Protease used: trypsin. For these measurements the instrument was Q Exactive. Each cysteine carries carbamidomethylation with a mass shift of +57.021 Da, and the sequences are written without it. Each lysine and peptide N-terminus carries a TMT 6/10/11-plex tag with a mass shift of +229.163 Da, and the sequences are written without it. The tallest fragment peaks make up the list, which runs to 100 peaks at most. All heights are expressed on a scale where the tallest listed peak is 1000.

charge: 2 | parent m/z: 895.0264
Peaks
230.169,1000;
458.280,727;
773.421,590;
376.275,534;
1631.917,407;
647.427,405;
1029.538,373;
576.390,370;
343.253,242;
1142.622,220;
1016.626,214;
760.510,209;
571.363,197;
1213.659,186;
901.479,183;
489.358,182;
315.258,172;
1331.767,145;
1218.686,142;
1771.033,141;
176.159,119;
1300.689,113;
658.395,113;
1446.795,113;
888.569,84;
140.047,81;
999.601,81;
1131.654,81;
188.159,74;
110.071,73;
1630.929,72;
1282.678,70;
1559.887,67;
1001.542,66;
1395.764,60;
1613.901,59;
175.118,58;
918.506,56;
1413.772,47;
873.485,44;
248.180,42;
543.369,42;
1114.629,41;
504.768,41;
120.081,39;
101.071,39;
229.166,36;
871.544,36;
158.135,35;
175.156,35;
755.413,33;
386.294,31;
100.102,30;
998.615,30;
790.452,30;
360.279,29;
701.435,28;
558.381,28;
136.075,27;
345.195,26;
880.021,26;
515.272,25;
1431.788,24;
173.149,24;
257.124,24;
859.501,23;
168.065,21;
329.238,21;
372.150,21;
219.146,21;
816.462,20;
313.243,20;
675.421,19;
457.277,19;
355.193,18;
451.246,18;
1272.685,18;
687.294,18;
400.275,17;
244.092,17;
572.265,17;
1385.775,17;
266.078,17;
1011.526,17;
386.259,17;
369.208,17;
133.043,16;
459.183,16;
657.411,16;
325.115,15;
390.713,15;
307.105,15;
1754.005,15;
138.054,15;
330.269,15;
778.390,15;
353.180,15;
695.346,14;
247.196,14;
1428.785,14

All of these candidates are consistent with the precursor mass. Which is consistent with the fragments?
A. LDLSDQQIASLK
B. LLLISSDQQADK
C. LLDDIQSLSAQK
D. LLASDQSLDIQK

Selected: A, LDLSDQQIASLK.

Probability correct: 99%
Peak annotations: 101.071 is Imm-Q; 230.169 is tag ion; 244.092 is DQ internal; 257.124 is QQ internal; 315.258 is a1; 343.253 is b1; 372.150 is DQQ internal; 376.275 is y1; 458.280 is b2; 459.183 is SDQQ internal; 489.358 is y2; 543.369 is a3; 558.381 is y3-18; 571.363 is b3; 576.390 is y3; 647.427 is y4; 658.395 is b4; 755.413 is b5-18; 760.510 is y5; 773.421 is b5; 871.544 is y6-17; 873.485 is a6; 888.569 is y6; 901.479 is b6; 998.615 is y7-18; 999.601 is y7-17; 1001.542 is a7; 1011.526 is b7-18; 1016.626 is y7; 1029.538 is b7; 1114.629 is y8-17; 1131.654 is y8; 1142.622 is b8; 1213.659 is b9; 1218.686 is y9; 1282.678 is b10-18; 1300.689 is b10; 1331.767 is y10; 1385.775 is a11; 1395.764 is b11-18; 1413.772 is b11; 1428.785 is y11-18; 1446.795 is y11